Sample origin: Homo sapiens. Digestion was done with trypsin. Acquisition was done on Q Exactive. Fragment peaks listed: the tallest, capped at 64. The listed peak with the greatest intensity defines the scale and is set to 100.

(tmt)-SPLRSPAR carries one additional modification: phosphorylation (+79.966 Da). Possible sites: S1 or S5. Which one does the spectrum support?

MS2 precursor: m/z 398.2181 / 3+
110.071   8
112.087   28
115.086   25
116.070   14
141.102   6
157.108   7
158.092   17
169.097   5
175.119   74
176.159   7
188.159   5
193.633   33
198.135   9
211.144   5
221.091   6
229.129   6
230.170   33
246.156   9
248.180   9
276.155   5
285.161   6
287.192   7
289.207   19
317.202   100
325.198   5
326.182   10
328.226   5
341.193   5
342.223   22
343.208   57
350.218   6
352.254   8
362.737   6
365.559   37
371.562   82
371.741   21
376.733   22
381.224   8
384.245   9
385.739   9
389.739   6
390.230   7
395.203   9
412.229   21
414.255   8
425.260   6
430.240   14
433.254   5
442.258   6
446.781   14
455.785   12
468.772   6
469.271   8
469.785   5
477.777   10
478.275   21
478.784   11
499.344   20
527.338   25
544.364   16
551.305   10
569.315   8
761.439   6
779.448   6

S5 carries the modification: (tmt)-SPLRS(ph)PAR. With the modification on S5 there is a fit to b1 at 317.202, b4^2 at 342.223 and b3 at 527.338; with it on S1 there is not.

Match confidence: high
Fragment matches:
ion	m/z
imm R-NH3	112.09
internal PA-CO	141.10
y1-H2O	157.11
y1-NH3	158.09
internal PA	169.10
y1	175.12
internal PL	211.14
y2-NH3	229.13
tag ion	230.17
y2	246.16
a1	289.21
b1	317.20
y3-H2O	325.20
y3-NH3	326.18
b4^2	342.22
y3	343.21
prec-H3PO4^3	365.56
b5-H3PO4^2	376.73
y7-H3PO4^2	389.74
y4-H3PO4	412.23
b2	414.26
b6-H3PO4^2	425.26
a3	499.34
b3	527.34